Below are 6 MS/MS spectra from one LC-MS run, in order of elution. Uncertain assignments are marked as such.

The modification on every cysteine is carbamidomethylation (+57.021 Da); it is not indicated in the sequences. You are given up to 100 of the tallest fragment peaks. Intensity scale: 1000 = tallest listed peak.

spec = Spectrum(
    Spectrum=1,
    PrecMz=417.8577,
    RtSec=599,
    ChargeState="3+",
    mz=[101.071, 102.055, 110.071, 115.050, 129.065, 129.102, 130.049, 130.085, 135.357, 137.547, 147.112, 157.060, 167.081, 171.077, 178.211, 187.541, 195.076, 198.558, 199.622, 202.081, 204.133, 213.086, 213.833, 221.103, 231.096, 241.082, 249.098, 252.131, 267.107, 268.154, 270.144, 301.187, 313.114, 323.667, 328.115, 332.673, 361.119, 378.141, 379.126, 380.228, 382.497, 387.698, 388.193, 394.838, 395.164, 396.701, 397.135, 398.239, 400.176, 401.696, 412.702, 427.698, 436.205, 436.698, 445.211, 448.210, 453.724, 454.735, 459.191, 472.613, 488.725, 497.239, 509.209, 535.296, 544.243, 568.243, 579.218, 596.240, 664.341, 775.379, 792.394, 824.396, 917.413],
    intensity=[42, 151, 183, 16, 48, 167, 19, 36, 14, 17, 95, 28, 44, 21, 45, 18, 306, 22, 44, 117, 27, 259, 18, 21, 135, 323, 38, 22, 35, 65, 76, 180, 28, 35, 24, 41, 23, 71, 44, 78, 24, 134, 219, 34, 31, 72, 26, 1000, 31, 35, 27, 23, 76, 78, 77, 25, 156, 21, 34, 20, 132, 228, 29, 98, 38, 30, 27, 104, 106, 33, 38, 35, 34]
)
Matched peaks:
m/z 147.112: y1
m/z 204.133: y2
m/z 301.187: y3
m/z 398.239: y4
m/z 199.622: y4²⁺
m/z 535.296: y5
m/z 268.154: y5²⁺
m/z 664.341: y6
m/z 332.673: y6²⁺
m/z 792.394: y7
m/z 396.701: y7²⁺
m/z 453.724: y8²⁺
m/z 497.239: y9²⁺
m/z 129.102: y1-H2O
m/z 130.085: y1-NH3
m/z 380.228: y4-H2O
m/z 323.667: y6-H2O²⁺
m/z 775.379: y7-NH3
m/z 387.698: y7-H2O²⁺
m/z 388.193: y7-NH3²⁺
m/z 445.211: y8-NH3²⁺
m/z 488.725: y9-NH3²⁺
m/z 241.082: b2-H2O
m/z 328.115: b3-H2O
m/z 102.055: a1
m/z 231.096: a2
m/z 202.081: int SN
m/z 249.098: int EH-H2O
m/z 252.131: int PPG
m/z 267.107: int EH
m/z 395.164: int QEH
m/z 509.209: int NQEH
m/z 101.071: immonium Q
m/z 110.071: immonium H
Likeliest peptide: EESNQEHPPGK [near certain]
Backbone bonds with an ion: 9 of 10

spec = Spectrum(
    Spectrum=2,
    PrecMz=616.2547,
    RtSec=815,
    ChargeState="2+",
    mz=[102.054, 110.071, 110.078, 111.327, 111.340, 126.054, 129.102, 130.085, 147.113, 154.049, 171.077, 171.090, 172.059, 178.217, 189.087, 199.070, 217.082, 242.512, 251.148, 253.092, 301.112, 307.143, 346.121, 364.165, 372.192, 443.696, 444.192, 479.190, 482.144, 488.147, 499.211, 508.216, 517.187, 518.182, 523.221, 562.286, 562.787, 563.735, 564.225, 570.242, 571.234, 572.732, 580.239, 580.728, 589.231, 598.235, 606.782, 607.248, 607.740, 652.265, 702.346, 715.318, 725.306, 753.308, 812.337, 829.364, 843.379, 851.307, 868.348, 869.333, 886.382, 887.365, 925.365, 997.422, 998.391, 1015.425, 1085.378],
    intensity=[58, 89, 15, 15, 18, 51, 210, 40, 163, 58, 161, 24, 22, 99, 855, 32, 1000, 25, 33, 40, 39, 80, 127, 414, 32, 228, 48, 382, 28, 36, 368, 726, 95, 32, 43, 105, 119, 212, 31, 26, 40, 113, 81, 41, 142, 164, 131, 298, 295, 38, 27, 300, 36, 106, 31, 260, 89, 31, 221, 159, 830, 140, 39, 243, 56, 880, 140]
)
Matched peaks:
m/z 147.113: y1
m/z 307.143: y2
m/z 364.165: y3
m/z 479.190: y4
m/z 715.318: y6
m/z 829.364: y7
m/z 886.382: y8
m/z 443.696: y8²⁺
m/z 1015.425: y9
m/z 508.216: y9²⁺
m/z 572.732: y10²⁺
m/z 217.082: b2
m/z 346.121: b3
m/z 517.187: b5
m/z 753.308: b7
m/z 868.348: b8
m/z 925.365: b9
m/z 129.102: y1-H2O
m/z 130.085: y1-NH3
m/z 812.337: y7-NH3
m/z 997.422: y9-H2O
m/z 998.391: y9-NH3
m/z 499.211: y9-H2O²⁺
m/z 563.735: y10-H2O²⁺
m/z 564.225: y10-NH3²⁺
m/z 199.070: b2-H2O
m/z 851.307: b8-NH3
m/z 189.087: a2
m/z 607.248: precursor-H2O²⁺
m/z 607.740: precursor-NH3²⁺
m/z 253.092: int HD
m/z 301.112: int EGN
m/z 102.054: immonium E
m/z 110.071: immonium H
m/z 444.192: y8²⁺ iso1
m/z 518.182: b5 iso1
Likeliest peptide: SEEGNVHDGCK [near certain]
Backbone bonds with an ion: 9 of 10

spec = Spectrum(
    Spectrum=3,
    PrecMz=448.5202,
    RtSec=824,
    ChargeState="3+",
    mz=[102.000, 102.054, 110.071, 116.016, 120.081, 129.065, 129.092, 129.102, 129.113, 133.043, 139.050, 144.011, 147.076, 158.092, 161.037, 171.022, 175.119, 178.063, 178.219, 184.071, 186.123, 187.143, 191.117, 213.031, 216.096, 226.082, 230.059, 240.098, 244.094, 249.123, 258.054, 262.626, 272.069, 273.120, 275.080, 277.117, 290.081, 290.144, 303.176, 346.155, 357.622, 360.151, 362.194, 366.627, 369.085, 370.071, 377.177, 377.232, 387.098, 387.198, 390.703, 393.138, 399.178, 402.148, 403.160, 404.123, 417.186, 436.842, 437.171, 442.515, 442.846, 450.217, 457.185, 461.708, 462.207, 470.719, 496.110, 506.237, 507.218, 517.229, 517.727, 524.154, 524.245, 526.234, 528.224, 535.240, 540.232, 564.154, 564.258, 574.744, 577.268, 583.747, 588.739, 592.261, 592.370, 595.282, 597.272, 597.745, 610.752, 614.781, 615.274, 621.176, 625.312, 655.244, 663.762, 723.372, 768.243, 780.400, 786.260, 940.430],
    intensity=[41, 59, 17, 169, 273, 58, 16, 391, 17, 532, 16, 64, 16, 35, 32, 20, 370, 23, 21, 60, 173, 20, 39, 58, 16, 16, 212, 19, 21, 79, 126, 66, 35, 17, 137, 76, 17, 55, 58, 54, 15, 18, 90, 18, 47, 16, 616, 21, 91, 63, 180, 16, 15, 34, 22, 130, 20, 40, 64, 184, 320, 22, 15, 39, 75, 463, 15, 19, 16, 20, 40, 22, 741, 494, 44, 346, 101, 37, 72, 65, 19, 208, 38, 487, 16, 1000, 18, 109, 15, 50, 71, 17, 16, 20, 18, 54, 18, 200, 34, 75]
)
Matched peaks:
m/z 175.119: y1
m/z 290.144: y2
m/z 377.177: y3
m/z 524.245: y4
m/z 262.626: y4²⁺
m/z 595.282: y5
m/z 723.372: y6
m/z 362.194: y6²⁺
m/z 780.400: y7
m/z 390.703: y7²⁺
m/z 940.430: y8
m/z 470.719: y8²⁺
m/z 535.240: y9²⁺
m/z 592.261: y10²⁺
m/z 275.080: b2
m/z 404.123: b3
m/z 564.154: b4
m/z 621.176: b5
m/z 158.092: y1-NH3
m/z 273.120: y2-NH3
m/z 360.151: y3-NH3
m/z 506.237: y4-H2O
m/z 507.218: y4-NH3
m/z 577.268: y5-H2O
m/z 461.708: y8-H2O²⁺
m/z 462.207: y8-NH3²⁺
m/z 526.234: y9-H2O²⁺
m/z 583.747: y10-NH3²⁺
m/z 258.054: b2-NH3
m/z 387.098: b3-NH3
m/z 366.627: b6-NH3²⁺
m/z 402.148: b7-NH3²⁺
m/z 133.043: a1
m/z 442.515: precursor-H2O³⁺
m/z 442.846: precursor-NH3³⁺
m/z 186.123: int GK
m/z 216.096: int NE-CO
m/z 226.082: int NE-H2O
m/z 244.094: int NE
m/z 272.069: int EC-H2O
m/z 290.081: int EC
m/z 346.155: int CGK
m/z 417.186: int CGKA
m/z 102.054: immonium E
m/z 120.081: immonium F
m/z 129.113: immonium R
Likeliest peptide: CNECGKAFSDR [near certain]
Backbone bonds with an ion: 10 of 10

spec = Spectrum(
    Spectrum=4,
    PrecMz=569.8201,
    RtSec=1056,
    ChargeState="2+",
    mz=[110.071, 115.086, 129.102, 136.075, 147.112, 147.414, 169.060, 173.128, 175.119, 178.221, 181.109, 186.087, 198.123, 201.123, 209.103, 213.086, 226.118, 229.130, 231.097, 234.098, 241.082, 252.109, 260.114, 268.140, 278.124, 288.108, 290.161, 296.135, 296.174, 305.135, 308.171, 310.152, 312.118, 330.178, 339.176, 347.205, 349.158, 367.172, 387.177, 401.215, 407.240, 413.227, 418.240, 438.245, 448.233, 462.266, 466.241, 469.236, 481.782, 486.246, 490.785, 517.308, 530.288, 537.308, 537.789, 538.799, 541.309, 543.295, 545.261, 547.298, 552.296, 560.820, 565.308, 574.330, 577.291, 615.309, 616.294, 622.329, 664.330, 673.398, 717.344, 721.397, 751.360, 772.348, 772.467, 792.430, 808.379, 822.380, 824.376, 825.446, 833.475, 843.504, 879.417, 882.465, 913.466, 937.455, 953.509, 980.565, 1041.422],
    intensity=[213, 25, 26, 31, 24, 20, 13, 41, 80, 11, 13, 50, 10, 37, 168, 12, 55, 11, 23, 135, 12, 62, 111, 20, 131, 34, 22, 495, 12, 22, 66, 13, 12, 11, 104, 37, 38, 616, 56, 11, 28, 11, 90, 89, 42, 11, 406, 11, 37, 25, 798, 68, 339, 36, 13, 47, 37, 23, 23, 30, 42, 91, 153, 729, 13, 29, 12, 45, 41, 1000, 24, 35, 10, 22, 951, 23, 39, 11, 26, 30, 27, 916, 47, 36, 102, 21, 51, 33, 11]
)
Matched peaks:
m/z 175.119: y1
m/z 347.205: y3
m/z 418.240: y4
m/z 517.308: y5
m/z 574.330: y6
m/z 673.398: y7
m/z 772.467: y8
m/z 843.504: y9
m/z 980.565: y10
m/z 490.785: y10²⁺
m/z 541.309: y11²⁺
m/z 296.135: b3
m/z 367.172: b4
m/z 466.241: b5
m/z 565.308: b6
m/z 622.329: b7
m/z 721.397: b8
m/z 792.430: b9
m/z 229.130: y2-NH3
m/z 330.178: y3-NH3
m/z 401.215: y4-NH3
m/z 481.782: y10-H2O²⁺
m/z 278.124: b3-H2O
m/z 349.158: b4-H2O
m/z 448.233: b5-H2O
m/z 547.298: b6-H2O
m/z 268.140: a3
m/z 339.176: a4
m/z 438.245: a5
m/z 537.308: a6
m/z 181.109: int HA-CO
m/z 209.103: int HA
m/z 308.171: int HAV
m/z 310.152: int THA
m/z 407.240: int HAVV
m/z 110.071: immonium H
Likeliest peptide: GTHAVVGVATAR [near certain]
Backbone bonds with an ion: 10 of 11

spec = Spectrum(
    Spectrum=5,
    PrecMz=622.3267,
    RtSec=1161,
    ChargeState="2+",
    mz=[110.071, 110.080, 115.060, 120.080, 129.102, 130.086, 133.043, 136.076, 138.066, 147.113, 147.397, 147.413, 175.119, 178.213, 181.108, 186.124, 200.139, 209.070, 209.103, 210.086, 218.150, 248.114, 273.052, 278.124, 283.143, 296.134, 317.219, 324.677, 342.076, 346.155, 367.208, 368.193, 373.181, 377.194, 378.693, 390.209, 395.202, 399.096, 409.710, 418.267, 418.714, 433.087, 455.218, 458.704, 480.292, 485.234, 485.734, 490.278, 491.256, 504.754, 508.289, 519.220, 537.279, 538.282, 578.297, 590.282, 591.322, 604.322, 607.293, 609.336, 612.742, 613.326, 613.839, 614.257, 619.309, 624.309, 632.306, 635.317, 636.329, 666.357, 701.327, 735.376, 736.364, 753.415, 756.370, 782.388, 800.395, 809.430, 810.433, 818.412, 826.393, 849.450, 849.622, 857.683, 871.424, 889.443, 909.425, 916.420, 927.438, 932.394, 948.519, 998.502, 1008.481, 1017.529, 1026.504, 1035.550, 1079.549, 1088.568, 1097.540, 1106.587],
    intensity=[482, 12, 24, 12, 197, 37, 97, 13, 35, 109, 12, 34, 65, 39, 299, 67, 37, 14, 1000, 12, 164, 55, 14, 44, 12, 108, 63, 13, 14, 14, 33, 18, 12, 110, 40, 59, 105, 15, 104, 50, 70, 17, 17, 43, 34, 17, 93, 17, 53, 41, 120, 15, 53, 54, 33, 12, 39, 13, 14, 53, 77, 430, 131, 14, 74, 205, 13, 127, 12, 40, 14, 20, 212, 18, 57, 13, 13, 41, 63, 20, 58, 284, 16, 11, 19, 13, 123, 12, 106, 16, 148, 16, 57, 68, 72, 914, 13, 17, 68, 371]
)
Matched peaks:
m/z 147.113: y1
m/z 218.150: y2
m/z 317.219: y3
m/z 418.267: y4
m/z 578.297: y5
m/z 635.317: y6
m/z 736.364: y7
m/z 849.450: y8
m/z 948.519: y9
m/z 1035.550: y10
m/z 1106.587: y11
m/z 209.103: b2
m/z 296.134: b3
m/z 395.202: b4
m/z 508.289: b5
m/z 609.336: b6
m/z 666.357: b7
m/z 826.393: b8
m/z 927.438: b9
m/z 1026.504: b10
m/z 1097.540: b11
m/z 129.102: y1-H2O
m/z 130.086: y1-NH3
m/z 200.139: y2-H2O
m/z 1088.568: y11-H2O
m/z 278.124: b3-H2O
m/z 377.194: b4-H2O
m/z 490.278: b5-H2O
m/z 591.322: b6-H2O
m/z 324.677: b7-H2O²⁺
m/z 909.425: b9-H2O
m/z 455.218: b9-H2O²⁺
m/z 504.754: b10-H2O²⁺
m/z 181.108: a2
m/z 367.208: a4
m/z 480.292: a5
m/z 998.502: a10
m/z 613.326: precursor-H2O²⁺
m/z 110.071: immonium H
m/z 133.043: immonium C(cam)
m/z 636.329: y6 iso1
Likeliest peptide: HASVLTGCTVAK [near certain]
Backbone bonds with an ion: 11 of 11

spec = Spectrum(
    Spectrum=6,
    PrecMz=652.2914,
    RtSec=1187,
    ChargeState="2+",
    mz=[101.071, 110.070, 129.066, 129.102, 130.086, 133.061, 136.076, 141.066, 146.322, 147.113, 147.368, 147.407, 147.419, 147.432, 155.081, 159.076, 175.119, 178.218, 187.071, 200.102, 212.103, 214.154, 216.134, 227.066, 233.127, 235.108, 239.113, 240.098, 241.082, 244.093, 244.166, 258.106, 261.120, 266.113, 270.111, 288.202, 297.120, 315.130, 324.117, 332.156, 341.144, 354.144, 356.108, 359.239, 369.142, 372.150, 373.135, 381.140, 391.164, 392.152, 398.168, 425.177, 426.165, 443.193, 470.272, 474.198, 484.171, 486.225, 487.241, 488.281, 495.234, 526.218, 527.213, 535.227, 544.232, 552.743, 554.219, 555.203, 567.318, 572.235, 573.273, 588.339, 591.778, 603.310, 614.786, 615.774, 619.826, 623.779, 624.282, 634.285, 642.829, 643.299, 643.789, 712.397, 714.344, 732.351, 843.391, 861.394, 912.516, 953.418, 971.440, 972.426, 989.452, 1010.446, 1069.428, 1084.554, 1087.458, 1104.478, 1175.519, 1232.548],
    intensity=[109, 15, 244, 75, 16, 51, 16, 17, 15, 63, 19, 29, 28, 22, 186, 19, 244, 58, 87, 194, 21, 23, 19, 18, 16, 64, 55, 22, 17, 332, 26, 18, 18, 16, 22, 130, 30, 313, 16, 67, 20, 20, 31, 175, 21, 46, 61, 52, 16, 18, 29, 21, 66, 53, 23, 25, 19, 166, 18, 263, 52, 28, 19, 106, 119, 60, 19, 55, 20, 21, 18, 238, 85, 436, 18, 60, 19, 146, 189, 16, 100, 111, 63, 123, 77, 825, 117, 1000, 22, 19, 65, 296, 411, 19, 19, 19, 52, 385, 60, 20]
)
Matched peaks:
m/z 175.119: y1
m/z 732.351: y6
m/z 861.394: y7
m/z 989.452: y9
m/z 495.234: y9²⁺
m/z 1104.478: y10
m/z 552.743: y10²⁺
m/z 1232.548: y12
m/z 200.102: b3
m/z 315.130: b4
m/z 372.150: b5
m/z 572.235: b7
m/z 714.344: y6-H2O
m/z 843.391: y7-H2O
m/z 971.440: y9-H2O
m/z 972.426: y9-NH3
m/z 486.225: y9-H2O²⁺
m/z 1087.458: y10-NH3
m/z 544.232: y10-NH3²⁺
m/z 297.120: b4-H2O
m/z 354.144: b5-H2O
m/z 425.177: b6-H2O
m/z 554.219: b7-H2O
m/z 101.071: int AG-CO
m/z 129.066: int AG
m/z 240.098: int GAE-H2O
m/z 244.093: int AGD
m/z 258.106: int GAE
m/z 373.135: int DGAE
Likeliest peptide: AAGDGAETTPEER [likely]

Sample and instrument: The instrument was Orbitrap Fusion ETD, and the fragmentation method was HCD. These are synthetic peptides, not a digest.